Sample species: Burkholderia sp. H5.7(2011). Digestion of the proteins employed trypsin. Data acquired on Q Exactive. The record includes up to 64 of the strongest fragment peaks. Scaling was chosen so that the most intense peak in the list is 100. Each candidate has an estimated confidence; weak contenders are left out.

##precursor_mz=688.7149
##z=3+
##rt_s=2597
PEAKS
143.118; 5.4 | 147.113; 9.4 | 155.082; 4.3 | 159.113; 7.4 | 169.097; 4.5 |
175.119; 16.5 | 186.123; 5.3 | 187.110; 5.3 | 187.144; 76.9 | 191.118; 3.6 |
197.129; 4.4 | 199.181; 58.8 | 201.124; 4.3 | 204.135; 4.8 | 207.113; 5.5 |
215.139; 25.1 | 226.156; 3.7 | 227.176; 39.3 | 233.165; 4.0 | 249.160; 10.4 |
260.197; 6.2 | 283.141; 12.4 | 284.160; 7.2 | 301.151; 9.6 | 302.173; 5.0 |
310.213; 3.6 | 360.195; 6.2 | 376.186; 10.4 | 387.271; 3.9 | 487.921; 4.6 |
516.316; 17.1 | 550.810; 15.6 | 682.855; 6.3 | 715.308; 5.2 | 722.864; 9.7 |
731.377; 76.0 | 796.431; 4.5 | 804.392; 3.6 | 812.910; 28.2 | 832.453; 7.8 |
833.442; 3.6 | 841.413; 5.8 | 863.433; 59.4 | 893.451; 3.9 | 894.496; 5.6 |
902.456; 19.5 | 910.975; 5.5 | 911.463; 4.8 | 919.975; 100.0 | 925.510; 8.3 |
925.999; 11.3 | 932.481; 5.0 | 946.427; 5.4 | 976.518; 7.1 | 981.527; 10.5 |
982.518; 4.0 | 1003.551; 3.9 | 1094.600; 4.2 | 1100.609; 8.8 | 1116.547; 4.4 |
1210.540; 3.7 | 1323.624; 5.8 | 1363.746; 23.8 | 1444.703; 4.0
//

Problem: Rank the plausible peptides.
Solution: TLSVDGKPATLSSSEFALLK
Conf.: firm

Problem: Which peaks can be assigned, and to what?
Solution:
- 187.144: y3++
- 215.139: b2
- 1363.746: y13
- 981.527: y9
- 301.151: int. DGK
- 147.113: y1
- 925.510: y18++
- 832.453: y16++
- 284.160: b3-H2O
- 260.197: y2
- 894.496: y8
- 302.173: b3
- 197.129: b2-H2O
- 1094.600: y10

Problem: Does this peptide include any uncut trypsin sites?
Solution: No.

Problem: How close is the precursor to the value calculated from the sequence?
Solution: Calc. m/z 688.7123, error +3.8 ppm.

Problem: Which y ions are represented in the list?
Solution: y1, y2, y3, y8, y9, y10, y13, y16 and y18.